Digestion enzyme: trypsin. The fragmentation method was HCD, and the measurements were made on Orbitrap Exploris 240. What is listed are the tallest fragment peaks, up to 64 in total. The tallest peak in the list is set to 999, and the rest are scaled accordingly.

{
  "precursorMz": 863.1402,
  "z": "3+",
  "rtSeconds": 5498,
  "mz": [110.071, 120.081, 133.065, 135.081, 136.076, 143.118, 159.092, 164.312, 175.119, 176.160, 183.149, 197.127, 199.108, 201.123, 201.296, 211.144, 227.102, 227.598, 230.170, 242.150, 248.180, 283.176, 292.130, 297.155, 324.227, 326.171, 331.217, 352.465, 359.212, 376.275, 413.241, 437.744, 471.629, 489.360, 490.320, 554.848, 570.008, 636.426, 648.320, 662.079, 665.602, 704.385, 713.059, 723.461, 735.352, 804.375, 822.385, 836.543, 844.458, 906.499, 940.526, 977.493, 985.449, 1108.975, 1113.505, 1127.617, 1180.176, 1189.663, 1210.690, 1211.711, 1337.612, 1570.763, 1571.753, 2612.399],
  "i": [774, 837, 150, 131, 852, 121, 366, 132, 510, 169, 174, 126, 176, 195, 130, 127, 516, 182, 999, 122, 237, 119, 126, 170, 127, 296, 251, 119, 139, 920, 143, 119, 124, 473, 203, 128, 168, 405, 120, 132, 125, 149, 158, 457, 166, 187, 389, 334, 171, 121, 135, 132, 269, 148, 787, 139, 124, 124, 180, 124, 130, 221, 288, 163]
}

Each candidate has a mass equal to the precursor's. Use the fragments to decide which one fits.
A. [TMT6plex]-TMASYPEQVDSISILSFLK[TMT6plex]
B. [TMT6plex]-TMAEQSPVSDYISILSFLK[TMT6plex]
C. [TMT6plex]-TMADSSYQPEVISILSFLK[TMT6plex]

Final answer: C, [TMT6plex]-TMADSSYQPEVISILSFLK[TMT6plex]. b and y ions matched in the spectrum: 6 for A, 6 for B and 11 for C.

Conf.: 0.99
Marked peaks:
- immonium F, 120.081
- immonium Y, 136.076
- cleaved tag, 230.170
- int. PEV, 326.171
- b(1), 331.217
- y(1), 376.275
- y(2), 489.360
- y(3), 636.426
- b(4), 648.320
- y(4), 723.461
- b(5), 735.352
- b(6)-H2O, 804.375
- b(6), 822.385
- y(5), 836.543
- b(7), 985.449
- b(8), 1113.505